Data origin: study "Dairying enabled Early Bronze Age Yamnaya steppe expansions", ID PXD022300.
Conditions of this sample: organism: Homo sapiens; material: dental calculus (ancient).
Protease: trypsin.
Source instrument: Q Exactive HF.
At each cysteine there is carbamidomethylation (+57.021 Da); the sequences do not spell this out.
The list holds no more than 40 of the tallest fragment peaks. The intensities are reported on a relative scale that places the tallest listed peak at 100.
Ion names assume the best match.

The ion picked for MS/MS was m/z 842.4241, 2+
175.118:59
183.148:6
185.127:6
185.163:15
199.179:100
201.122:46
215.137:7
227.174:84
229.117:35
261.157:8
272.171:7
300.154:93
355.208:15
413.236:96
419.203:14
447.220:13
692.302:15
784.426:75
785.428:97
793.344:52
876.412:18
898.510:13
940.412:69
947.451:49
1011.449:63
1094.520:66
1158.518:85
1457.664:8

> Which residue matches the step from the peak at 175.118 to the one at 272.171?
The distance between the peaks is 97.053, which fits the residue mass of proline (P), 97.053.

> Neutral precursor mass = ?
M = (m/z − 1.00728) × 2 = 1682.834 Da.

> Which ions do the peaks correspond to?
{"y1": 175.12, "y2": 272.17, "y3": 419.20, "y6": 692.30, "y7": 793.34, "y8": 940.41, "y9": 1011.45, "y10": 1158.52, "y13": 1457.66, "b2": 227.17, "b4": 413.24, "y3-CH4SO": 355.21, "y8-CH4SO": 876.41, "y9-CH4SO": 947.45, "y10-CH4SO": 1094.52, "a2": 199.18, "internal-IA": 185.13, "internal-DI-CO": 201.12, "internal-DI": 229.12, "internal-IF": 261.16, "internal-IAD": 300.15, "internal-ADIF": 447.22}

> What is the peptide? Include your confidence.
1. IIADIFAFTSAN[+0.9840]M[+15.9949]PR, high
2. IIADIFAFTSAN[+0.9840]MP[+15.9949]R, very low
The site of the modification is ambiguous.

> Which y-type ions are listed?
y1, y2, y3, y6, y7, y8, y9, y10 and y13.

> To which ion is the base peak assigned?
The peak at m/z 199.179 is a2: the first 2 residues (II), charge 1+, minus CO.

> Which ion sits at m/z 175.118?
Peak at m/z 175.118, assigned y1: the last residue (R), charge 1+.